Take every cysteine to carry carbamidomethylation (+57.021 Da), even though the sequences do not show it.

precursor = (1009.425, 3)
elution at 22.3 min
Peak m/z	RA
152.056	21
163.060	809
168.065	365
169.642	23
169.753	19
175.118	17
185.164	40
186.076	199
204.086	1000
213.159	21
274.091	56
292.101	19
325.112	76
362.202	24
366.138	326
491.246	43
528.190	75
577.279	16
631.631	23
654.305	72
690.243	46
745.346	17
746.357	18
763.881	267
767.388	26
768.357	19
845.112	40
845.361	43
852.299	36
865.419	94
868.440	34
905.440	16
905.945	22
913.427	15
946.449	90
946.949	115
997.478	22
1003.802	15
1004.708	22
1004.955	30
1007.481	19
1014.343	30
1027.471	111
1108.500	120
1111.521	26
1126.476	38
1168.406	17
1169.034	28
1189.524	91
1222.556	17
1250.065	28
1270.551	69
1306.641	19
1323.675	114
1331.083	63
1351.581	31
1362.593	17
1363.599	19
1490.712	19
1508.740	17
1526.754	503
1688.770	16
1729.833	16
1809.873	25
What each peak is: 168.07 oxonium HexNAc-2H2O | 185.16 a2 | 186.08 oxonium HexNAc-H2O | 204.09 oxonium HexNAc | 213.16 b2 | 362.20 y3 | 366.14 oxonium HexHexNAc | 491.25 y4 | 528.19 oxonium Hex2HexNAc | 577.28 Y2+++ | 654.31 y5 | 763.88 Y1++ | 767.39 y6 | 865.42 Y2++ | 868.44 y7 | 946.45 Y3++ | 946.95 Y3++ isotope | 997.48 y8 | 1027.47 Y4++ | 1108.50 Y5++ | 1111.52 y9 | 1323.68 Y0 | 1526.75 Y1 | 1729.83 Y2
Proposed peptide: IVNETLYENTK with an N-glycan of about 1703 Da, composition not settled
Match confidence: 90%
Not ruled out: -
Measured neutral mass: 3025.253 Da

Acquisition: The protease used was trypsin. For these spectra the fragmentation method was HCD.